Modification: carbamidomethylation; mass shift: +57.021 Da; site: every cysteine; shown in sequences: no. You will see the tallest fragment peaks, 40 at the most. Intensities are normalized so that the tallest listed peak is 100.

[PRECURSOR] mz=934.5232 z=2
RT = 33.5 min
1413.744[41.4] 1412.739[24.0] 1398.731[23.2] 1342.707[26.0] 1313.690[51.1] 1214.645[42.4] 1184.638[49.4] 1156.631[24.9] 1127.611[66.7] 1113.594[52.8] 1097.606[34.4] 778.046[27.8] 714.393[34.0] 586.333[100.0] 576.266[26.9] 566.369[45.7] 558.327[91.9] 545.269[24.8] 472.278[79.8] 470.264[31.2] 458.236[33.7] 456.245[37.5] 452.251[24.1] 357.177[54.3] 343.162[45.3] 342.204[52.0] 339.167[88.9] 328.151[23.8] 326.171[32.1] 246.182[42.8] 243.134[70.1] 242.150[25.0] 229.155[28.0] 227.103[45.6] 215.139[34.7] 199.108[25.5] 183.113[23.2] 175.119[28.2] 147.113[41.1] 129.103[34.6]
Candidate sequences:
#1 EVKLLESGGGLVQPGGSLK | 0.60
Explained peaks:
y1: 147.113
y6: 558.327
y13: 1156.631
y15: 1398.731
y1-H2O: 129.103

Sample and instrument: The sample was obtained from Saccharomyces cerevisiae. Sample details: material: affinity-purified protein complexes from cell lysate; medium: YPD rich medium; time: grown to OD600 1.0; extract: anti-FLAG or IgG bead affinity purification, on-bead trypsin digest. The enzyme used for digestion was trypsin. The measurements used Q Exactive HF as the mass spectrometer and HCD for fragmentation.